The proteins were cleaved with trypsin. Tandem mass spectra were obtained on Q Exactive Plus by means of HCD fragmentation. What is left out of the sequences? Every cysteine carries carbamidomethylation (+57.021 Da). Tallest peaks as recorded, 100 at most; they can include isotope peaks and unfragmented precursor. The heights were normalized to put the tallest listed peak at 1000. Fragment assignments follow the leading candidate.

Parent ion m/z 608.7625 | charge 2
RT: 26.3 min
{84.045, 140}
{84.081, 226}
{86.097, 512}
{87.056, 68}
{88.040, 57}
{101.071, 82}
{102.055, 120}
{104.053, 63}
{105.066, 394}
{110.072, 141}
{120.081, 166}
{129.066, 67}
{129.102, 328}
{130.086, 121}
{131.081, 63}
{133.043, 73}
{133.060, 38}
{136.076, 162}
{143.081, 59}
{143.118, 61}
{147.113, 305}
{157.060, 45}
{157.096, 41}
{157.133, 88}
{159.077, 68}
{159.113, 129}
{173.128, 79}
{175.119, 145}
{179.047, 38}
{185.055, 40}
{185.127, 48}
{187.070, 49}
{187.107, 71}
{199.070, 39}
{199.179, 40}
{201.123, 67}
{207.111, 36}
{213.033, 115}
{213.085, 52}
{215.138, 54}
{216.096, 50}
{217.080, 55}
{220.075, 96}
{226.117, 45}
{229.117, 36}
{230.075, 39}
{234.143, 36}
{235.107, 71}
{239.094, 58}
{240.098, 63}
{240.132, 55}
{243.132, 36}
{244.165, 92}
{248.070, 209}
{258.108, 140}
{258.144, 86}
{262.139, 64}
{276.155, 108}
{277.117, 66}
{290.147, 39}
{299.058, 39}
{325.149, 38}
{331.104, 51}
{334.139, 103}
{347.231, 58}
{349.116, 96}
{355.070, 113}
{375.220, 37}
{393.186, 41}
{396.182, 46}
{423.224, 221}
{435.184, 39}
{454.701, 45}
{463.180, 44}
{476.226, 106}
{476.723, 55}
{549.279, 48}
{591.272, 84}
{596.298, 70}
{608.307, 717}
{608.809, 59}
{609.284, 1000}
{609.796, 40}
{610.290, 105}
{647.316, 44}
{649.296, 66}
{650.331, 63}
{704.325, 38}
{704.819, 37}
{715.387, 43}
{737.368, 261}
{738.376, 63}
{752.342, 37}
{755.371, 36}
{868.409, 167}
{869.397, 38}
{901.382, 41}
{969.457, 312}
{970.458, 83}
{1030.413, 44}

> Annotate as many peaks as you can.
  147.11 y1
  347.23 y3
  650.33 y6
  737.37 y7
  868.41 y8
  969.46 y9
  248.07 b2
  349.12 b3
  129.10 y1-H2O
  130.09 y1-NH3
  476.23 y9-H2O++
  331.10 b3-H2O
  220.08 a2
  84.08 immonium K-NH3
  86.10 immonium L/I
  88.04 immonium D
  104.05 immonium M
  133.04 immonium C(cam)
  738.38 y7 isotope
  970.46 y9 isotope

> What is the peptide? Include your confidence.
- SCTMSTSDSLK	99%

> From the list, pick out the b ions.
b2 and b3.

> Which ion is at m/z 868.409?
That's y8 at m/z 868.409, in other words the last 8 residues (MSTSDSLK), charge 1+.

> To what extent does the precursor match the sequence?
Calc. m/z 608.7628, error -0.6 ppm.